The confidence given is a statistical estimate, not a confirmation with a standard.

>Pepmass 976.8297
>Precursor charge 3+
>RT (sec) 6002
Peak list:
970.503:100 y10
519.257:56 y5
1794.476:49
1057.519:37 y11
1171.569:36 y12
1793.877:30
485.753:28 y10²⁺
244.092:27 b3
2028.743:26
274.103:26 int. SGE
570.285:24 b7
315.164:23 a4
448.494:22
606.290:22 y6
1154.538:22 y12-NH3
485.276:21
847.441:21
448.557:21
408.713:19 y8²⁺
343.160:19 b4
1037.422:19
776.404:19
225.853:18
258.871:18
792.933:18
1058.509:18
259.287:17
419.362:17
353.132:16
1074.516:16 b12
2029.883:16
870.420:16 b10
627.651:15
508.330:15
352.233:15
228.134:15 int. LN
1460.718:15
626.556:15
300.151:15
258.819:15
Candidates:
  DAGVGGLTQAGFLSGELALNSPGPLSPSGMK, probability 90%
Elemental formula: C127H206N34O43S; Calculated monoisotopic mass: 2927.4699 Da; Bonds covered: 11 of 30; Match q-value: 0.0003; Observed mass: 2927.467 Da; Residues the ladder does not order: D1-G3, G5-L7, T8-A10, G11-F12, L13-L19, P22-G23, P24-L25, P27-K31

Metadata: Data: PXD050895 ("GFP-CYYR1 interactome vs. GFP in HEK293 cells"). The analysed material came from Homo sapiens. Digestion: trypsin. Fragmentation by HCD; spectra measured on Q Exactive HF-X.